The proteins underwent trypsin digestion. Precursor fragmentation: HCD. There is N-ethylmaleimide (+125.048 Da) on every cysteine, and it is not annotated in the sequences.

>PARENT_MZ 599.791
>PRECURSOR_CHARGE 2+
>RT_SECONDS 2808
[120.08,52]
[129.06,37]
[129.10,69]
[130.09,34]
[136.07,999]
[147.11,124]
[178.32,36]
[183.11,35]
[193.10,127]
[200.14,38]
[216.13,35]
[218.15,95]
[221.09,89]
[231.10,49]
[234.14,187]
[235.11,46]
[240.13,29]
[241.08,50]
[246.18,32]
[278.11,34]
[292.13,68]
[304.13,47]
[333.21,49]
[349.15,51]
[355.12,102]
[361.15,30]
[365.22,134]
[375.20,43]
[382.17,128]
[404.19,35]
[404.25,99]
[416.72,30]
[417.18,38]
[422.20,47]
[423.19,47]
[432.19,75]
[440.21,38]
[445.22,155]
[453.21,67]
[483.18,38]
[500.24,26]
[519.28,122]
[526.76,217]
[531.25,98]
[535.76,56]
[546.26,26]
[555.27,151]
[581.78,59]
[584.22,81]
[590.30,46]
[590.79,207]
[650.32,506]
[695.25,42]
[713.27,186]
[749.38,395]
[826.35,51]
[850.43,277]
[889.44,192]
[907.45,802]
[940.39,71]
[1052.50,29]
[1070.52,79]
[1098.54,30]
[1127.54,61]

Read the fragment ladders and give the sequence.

The precursor is at m/z 599.791, its charge is 2+, and its neutral mass is 1197.567 Da.

Stepping through the y ions from the C-terminus, beginning from water plus a proton (19.018):
y1 147.11: +128.09 = K
y2 234.14: +87.03 = S
y3 333.21: +99.07 = V
y4 404.25: +71.04 = A
y5 519.28: +115.03 = D
y6 650.32: +131.04 = M
y7 749.38: +99.06 = V
y8 850.43: +101.05 = T
y9 907.45: +57.02 = G
y10 1070.52: +163.07 = Y
y11 1127.54: +57.02 = G
Step from the final y ion to the whole peptide (MH+): 71.03 = A

The b series goes from the N-terminus, and its starting value is a proton (1.007):
b ion 129.06: +128.05 = maybe Q, or A + G; order not shown
b ion 292.13: +163.07 = Y
b ion 349.15: +57.02 = G

The peptide comes out as AGYGTVMDAVSK, calculated mass 1197.570 Da.

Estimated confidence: 0.99
Peak identities:
- b2, 129.06
- y1-H2O, 129.10
- y1-NH3, 130.09
- imm(Y), 136.07
- y1, 147.11
- internal GY-CO, 193.10
- y2-H2O, 216.13
- internal GY, 221.09
- y2, 234.14
- internal GYG, 278.11
- b3, 292.13
- y3, 333.21
- b4, 349.15
- y4, 404.25
- y8-H2O++, 416.72
- internal VMDA, 417.18
- b5-H2O, 432.19
- y9-H2O++, 445.22
- y5, 519.28
- y10-H2O++, 526.76
- b6-H2O, 531.25
- y10++, 535.76
- y11-H2O++, 555.27
- parent-H2O++, 590.79
- y6, 650.32
- y7, 749.38
- y8, 850.43
- y9-H2O, 889.44
- y9, 907.45
- y10-H2O, 1052.50
- y10, 1070.52
- y11, 1127.54